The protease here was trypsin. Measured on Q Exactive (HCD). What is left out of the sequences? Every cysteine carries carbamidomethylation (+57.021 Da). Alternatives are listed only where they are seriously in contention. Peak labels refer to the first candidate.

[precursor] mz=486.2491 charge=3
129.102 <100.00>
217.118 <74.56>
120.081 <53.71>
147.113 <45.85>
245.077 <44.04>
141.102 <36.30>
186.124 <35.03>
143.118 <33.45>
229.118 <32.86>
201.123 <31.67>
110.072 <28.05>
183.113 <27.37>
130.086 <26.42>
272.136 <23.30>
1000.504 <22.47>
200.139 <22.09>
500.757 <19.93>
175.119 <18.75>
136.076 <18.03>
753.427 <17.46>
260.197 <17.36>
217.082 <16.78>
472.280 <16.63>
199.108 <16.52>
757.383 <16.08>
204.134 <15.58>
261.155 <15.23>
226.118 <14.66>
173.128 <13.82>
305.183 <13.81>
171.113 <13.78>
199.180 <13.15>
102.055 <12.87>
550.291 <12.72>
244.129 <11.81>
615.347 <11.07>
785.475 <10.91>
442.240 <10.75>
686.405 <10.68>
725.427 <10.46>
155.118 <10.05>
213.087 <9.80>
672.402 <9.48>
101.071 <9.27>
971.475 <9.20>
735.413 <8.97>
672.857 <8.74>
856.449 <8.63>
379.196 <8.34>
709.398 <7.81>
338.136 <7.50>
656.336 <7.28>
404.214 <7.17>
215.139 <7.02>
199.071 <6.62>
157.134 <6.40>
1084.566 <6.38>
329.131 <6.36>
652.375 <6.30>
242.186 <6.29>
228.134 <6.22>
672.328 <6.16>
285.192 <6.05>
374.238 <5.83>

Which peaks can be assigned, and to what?
imm E 102.055
imm H 110.072
y1-H2O 129.102
y1-NH3 130.086
y1 147.113
y2-H2O 186.124
a2 201.123
y2 204.134
internal VGS-H2O 226.118
b2 229.118
internal VGS 244.129
y3 305.183
y7++ 379.196
y10++ 500.757
y11++ 550.291
y6 656.336
y13++ 672.328
y7 757.383
y8 856.449
y10 1000.504

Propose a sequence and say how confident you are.
LDEVGSVTHDVTGK [0.99]

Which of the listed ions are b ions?
b2.

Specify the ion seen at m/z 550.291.
It is y11++ at m/z 550.291: the last 11 residues (VGSVTHDVTGK), charge 2+.